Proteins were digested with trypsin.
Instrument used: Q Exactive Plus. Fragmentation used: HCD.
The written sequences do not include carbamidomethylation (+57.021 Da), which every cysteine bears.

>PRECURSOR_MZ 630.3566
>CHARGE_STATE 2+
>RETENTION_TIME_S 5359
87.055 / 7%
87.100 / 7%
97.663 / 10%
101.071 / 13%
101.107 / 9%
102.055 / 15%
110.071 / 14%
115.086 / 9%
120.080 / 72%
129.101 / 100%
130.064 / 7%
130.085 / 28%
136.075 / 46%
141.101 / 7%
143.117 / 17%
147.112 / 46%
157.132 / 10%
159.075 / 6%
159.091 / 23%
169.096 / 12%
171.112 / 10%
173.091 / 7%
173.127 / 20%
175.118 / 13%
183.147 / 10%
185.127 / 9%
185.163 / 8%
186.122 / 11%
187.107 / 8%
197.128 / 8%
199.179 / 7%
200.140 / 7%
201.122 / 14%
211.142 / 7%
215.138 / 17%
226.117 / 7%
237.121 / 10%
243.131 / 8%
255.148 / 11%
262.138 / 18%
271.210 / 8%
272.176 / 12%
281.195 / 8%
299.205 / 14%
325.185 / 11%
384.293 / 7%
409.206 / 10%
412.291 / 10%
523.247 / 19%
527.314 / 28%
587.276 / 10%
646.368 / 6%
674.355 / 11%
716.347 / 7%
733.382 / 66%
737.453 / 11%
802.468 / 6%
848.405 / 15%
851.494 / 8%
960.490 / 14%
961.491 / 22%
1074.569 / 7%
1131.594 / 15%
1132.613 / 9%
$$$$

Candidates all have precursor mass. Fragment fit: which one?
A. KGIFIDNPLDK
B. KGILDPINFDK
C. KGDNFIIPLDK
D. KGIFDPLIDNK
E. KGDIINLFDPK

KGILDPINFDK, labeled B. b and y ions matched in the spectrum: 7 for A, 15 for B, 5 for C, 6 for D and 6 for E.

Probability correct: 0.90
Marked peaks: [(147.112, "y1+"), (262.138, "y2+"), (409.206, "y3+"), (523.247, "y4+"), (733.382, "y6+"), (848.405, "y7+"), (961.491, "y8+"), (1074.569, "y9+"), (1131.594, "y10+"), (186.122, "b2+"), (299.205, "b3+"), (412.291, "b4+"), (527.314, "b5+"), (737.453, "b7+"), (851.494, "b8+"), (129.101, "y1-H2O+"), (130.085, "y1-NH3+"), (169.096, "b2-NH3+"), (281.195, "b3-H2O+"), (101.107, "a1+"), (271.210, "a3+"), (384.293, "a4+"), (143.117, "internal GI-CO"), (171.112, "internal GI"), (183.147, "internal PI-CO"), (211.142, "internal PI"), (325.185, "internal PIN"), (587.276, "internal PINFD"), (87.055, "immonium N"), (120.080, "immonium F")]